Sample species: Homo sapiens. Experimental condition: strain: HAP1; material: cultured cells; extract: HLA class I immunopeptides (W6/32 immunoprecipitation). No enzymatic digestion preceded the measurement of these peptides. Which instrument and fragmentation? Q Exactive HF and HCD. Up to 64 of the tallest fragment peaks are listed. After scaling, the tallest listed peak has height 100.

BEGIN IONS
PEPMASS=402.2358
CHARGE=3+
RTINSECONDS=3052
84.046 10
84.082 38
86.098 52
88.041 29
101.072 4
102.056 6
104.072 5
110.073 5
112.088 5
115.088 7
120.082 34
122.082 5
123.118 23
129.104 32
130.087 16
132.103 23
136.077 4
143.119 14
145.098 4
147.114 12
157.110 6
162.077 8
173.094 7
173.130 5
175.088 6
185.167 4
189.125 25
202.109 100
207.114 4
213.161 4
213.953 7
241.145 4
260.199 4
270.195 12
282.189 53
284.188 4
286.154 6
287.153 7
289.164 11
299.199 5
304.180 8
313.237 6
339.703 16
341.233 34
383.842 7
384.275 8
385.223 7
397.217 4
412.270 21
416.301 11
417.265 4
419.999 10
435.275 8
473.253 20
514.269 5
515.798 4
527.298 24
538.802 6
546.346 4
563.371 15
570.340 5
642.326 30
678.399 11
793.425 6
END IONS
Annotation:
282.189,y4++
86.098,imm. L/I
84.082,imm. K-NH3
120.082,imm. F
341.233,b3
129.104,y1-H2O
642.326,b6
88.041,imm. D
527.298,b5
412.270,b4
473.253,b8++
130.087,y1-NH3
339.703,y5++
563.371,y4
270.195,b2
147.114,y1
678.399,y5
416.301,y3
384.275,a4
304.180,int(FR)
793.425,y6
313.237,a3
112.088,imm. R-NH3
546.346,y4-NH3
417.265,int(FRL)
260.199,y2
397.217,y6++
Peptide: RLAADDFRLK
Estimated confidence: 0.99
Modified residues: none; Chemical formula: C53H89N17O15; Calculated monoisotopic mass: 1203.6724 Da; Intensity explained: 58%; Order taken from the database: R1-L2